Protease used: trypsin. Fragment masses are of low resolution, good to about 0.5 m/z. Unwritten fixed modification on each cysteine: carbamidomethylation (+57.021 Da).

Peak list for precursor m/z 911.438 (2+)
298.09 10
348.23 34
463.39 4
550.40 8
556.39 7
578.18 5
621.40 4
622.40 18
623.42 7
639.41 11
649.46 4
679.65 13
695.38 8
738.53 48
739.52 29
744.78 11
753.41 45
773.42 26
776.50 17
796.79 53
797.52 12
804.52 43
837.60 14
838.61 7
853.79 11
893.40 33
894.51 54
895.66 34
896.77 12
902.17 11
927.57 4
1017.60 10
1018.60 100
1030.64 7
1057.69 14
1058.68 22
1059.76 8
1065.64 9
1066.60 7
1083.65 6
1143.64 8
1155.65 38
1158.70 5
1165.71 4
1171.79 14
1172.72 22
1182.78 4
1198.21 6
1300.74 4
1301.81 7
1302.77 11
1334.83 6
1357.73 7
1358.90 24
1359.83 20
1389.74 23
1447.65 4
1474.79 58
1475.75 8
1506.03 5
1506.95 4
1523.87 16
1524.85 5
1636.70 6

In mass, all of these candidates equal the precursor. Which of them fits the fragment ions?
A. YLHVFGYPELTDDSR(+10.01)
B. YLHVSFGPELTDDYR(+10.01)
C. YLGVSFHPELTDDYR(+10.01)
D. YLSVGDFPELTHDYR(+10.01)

C fits best.

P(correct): 0.99
Marked peaks:
y2 348.23
y3 463.39
a6 639.41
b6-H2O 649.46
y11++ 695.38
y13++ 773.42
a7 776.50
b7 804.52
y8 1018.60
b9 1030.64
b10 1143.64
y9 1155.65
y10 1302.77
y11 1389.74
b13 1474.79
b13 isotope 1475.75